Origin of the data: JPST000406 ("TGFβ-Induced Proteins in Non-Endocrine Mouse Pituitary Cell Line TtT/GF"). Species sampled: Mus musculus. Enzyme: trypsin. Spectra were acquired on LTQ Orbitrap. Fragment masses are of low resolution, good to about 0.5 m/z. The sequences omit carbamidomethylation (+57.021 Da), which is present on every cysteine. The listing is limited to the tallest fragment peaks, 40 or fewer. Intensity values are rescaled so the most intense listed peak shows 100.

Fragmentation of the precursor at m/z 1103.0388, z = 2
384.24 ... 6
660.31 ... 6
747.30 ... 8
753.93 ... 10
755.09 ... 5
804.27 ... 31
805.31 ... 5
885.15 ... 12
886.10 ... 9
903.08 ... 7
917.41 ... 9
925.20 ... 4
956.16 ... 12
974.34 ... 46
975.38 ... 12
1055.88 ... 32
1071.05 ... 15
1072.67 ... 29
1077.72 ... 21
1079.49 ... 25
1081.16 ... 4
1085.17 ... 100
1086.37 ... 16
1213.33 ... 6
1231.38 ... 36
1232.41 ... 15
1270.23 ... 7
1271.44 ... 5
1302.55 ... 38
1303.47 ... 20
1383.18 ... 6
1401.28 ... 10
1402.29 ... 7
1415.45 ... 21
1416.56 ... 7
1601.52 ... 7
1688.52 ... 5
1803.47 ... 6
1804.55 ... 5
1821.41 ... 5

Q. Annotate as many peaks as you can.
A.
384.24  y_4
660.31  y_6
747.30  y_7
804.27  y_8
805.31  y_8 13C
885.15  b_7-H2O
903.08  b_7
917.41  y_9
925.20  y_17++
956.16  b_8-H2O
974.34  y_10 or b_8
1085.17  b_9-H2O
1231.38  y_12 or b_10
1270.23  b_11-H2O
1302.55  y_13
1303.47  y_13 13C
1401.28  b_12
1402.29  b_12 13C
1415.45  y_14
1416.56  y_14 13C
1601.52  y_15
1688.52  y_16

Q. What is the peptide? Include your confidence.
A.
1. EQVCSWLAEQGLGSYLSSGK(+6)	very strong

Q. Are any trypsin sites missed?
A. No missed sites.